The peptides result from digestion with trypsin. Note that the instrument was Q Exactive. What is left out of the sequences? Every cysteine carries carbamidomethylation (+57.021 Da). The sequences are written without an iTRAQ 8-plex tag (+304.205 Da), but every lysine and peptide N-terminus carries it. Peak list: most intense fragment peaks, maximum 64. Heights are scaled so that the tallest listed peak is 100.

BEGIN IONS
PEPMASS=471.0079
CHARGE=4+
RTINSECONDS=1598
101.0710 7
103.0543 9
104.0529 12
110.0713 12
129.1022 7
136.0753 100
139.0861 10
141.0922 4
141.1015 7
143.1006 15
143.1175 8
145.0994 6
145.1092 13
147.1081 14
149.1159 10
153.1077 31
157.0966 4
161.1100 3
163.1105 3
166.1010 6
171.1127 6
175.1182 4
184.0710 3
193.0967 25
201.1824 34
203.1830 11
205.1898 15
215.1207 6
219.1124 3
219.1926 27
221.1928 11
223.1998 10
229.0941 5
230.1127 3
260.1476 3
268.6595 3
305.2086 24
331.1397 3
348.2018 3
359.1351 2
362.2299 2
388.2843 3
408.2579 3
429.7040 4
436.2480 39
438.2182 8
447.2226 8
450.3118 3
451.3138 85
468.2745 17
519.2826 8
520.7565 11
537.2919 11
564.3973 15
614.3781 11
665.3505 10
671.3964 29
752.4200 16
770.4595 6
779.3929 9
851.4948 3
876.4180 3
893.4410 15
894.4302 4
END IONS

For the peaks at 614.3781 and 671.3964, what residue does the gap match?
Here the gap is 57.0183, a match for glycine (G) with its residue mass of 57.0215.

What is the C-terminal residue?
The residue is lysine (K).

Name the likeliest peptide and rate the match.
MTQNNFAVGYK
Assignment confidence: confident, 99%

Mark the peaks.
* 136.0753 = imm Y
* 451.3138 = y1
* 436.2480 = b1
* 671.3964 = y3
* 305.2086 = tag ion
* 893.4410 = b5
* 104.0529 = imm M
* 614.3781 = y2
* 537.2919 = b2
* 665.3505 = b3
* 779.3929 = b4
* 143.1175 = int. AV-CO
* 519.2826 = b2-H2O
* 101.0710 = imm Q
* 129.1022 = int. VG-CO
* 770.4595 = y4
* 171.1127 = int. AV
* 157.0966 = int. VG
* 230.1127 = int. TQ
* 876.4180 = b5-NH3
* 408.2579 = a1
* 219.1124 = int. FA

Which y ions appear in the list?
y1, y2, y3 and y4.